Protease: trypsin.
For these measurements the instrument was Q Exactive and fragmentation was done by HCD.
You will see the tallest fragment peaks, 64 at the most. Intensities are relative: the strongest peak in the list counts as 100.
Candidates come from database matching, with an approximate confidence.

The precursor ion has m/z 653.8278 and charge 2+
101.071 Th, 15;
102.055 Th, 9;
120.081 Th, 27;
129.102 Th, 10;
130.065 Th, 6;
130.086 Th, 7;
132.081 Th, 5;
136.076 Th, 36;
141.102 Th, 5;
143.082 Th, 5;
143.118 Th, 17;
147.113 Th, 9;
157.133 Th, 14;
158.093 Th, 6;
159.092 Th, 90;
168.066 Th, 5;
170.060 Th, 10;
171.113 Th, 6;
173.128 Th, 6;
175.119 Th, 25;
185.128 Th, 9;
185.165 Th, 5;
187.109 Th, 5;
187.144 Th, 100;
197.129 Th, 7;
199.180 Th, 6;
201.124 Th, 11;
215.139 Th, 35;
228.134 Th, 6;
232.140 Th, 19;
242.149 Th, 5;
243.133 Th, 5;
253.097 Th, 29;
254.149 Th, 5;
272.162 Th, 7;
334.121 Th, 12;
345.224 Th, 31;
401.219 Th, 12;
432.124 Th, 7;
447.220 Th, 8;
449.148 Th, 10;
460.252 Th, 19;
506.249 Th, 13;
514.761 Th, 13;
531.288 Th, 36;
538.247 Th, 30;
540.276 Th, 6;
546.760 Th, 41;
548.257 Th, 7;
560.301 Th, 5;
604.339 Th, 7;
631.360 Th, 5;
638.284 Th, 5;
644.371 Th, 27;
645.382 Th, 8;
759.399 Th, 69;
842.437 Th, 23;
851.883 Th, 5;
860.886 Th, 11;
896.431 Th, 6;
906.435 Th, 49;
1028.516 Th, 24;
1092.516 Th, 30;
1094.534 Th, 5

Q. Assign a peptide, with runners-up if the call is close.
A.
1) TLWM[Oxidation]DLADLGR, secure, 99%

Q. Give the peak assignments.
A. a2 = 187.144; Imm-W = 159.092; y7 = 759.399; y8 = 906.435; y9++ = 546.760; y5 = 531.288; b2 = 215.139; y3 = 345.224; y9 = 1092.516; y9-NH3++ = 538.247; y6 = 644.371; y1 = 175.119; y9-CH4SO = 1028.516; y8-CH4SO = 842.437; y4 = 460.252; y2 = 232.140; int LG-CO = 143.118; int LA-CO = 157.133; y9-CH4SO++ = 514.761; b3 = 401.219; int WM[Oxidation] = 334.121; int WM[Oxidation]D = 449.148; int LA = 185.128; b2-H2O = 197.129; b4 = 548.257; int LG = 171.113; y1-NH3 = 158.093

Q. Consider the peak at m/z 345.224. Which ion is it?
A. m/z 345.224, ion y3, the last 3 residues (LGR), charge 1+.

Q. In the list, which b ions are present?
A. b2, b3 and b4.

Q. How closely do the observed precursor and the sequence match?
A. Theoretical m/z = 653.8266, thus error = +1.8 ppm.